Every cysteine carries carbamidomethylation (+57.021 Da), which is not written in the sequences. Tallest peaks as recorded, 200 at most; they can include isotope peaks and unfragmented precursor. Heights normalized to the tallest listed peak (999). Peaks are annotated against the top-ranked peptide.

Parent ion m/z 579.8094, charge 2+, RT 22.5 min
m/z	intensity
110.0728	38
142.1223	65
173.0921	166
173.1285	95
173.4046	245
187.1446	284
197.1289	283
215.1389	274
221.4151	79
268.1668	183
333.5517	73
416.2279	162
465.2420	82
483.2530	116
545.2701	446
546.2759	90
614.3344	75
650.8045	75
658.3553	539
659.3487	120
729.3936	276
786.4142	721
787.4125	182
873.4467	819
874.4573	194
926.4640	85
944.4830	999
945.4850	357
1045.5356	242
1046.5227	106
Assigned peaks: 173.0921 y2 +PG, 416.2279 y4 +SR, 545.2701 y5 +E, 658.3553 y6 +I, 729.3936 y7 +A, 786.4142 y8 +G, 873.4467 y9 +S, 944.4830 y10 +A, 1045.5356 y11 +T, 215.1389 b2 +LT, 197.1289 b2-18, 268.1668 b3-18, 187.1446 a2, 546.2759 y5 iso1, 787.4125 y8 iso1, 874.4573 y9 iso1, 945.4850 y10 iso1
Peptide: LTASGAIESRPG
Chance of being right: 99%
Other contenders: none
Chemical formula: C48H83N15O18 | Calculated mass: 1157.6041 Da | Error: +0.2 ppm | Backbone bonds with an ion: 9 of 11 | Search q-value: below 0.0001 | From protein: Trigger factor (tig, A0A0D8FY46) | Residues: 385-396 | Stretches of unproven order: S9-R10, P11-G12

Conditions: Sample: Ferrimicrobium acidiphilum DSM 19497. Sample details: strain: DSM 19497; material: cells. Enzyme used for proteolysis: trypsin. The instrument in this experiment was Orbitrap Fusion; ions were fragmented by HCD.